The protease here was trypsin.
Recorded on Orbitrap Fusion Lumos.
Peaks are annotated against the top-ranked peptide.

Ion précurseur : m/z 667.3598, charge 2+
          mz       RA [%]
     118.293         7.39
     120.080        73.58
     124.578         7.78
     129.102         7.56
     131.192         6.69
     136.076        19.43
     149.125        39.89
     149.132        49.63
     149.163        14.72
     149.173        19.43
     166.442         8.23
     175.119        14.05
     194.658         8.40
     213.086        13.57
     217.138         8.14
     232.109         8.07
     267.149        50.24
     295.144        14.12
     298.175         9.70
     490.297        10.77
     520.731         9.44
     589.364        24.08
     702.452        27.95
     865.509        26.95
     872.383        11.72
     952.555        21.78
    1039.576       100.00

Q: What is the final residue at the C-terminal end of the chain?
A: Arginine, symbol R.

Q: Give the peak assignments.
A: y1 at 175.119, y4 at 490.297, y5 at 589.364, y6 at 702.452, y7 at 865.509, y9 at 1039.576, b2 at 295.144, a2 at 267.149, Imm-F at 120.080, Imm-Y at 136.076

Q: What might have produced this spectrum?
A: FFSSYLVTLTR (0.99)

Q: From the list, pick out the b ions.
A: b2.

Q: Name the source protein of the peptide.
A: Growth hormone-regulated TBC protein 1 (GRTP1, Q5TC63), residues 31 to 41.

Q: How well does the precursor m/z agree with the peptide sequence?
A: By calculation the m/z is 667.3612, which means an error of -2.1 ppm.